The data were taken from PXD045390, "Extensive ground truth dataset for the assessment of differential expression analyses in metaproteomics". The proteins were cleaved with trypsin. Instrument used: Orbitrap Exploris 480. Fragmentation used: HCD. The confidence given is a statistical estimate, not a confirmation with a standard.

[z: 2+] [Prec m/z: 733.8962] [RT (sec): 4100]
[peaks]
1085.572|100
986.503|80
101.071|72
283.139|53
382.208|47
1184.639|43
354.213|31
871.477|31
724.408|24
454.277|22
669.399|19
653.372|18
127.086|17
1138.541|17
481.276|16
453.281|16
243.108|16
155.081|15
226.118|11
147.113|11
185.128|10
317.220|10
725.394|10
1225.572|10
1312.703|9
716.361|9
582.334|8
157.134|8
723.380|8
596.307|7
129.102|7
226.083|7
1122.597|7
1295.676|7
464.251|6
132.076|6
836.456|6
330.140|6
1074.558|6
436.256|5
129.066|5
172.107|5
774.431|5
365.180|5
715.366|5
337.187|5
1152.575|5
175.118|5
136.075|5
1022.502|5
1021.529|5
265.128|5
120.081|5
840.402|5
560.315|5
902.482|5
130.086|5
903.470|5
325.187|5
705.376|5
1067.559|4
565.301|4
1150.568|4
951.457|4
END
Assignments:
mz,ion
147.113,y1 +K
317.220,y3 +GL
454.277,y4 +H
582.334,y5 +Q
653.372,y6 +A
724.408,y7 +A
871.477,y8 +F
986.503,y9 +D
1085.572,y10 +V
1184.639,y11 +V
1312.703,y12 +Q
705.376,y13 2+ +P
155.081,b2 +GP
283.139,b3 +Q
382.208,b4 +V
481.276,b5 +V
596.307,b6 +D
1150.568,b11
129.102,y1-H2O
130.086,y1-NH3
1067.559,y10-H2O
1295.676,y12-NH3
265.128,b3-H2O
365.180,b4-NH3
464.251,b5-NH3
127.086,a2
354.213,a4
453.281,a5
226.118,PQ internal
325.187,PQV internal
101.071,imm Q
120.081,imm F
Best match: GPQVVDFAAQHGLK
Confidence in the match: 90%
Calculated mass: 1465.7678 Da; Backbone bonds with an ion: 12 of 13; Residues the ladder does not order: G12-L13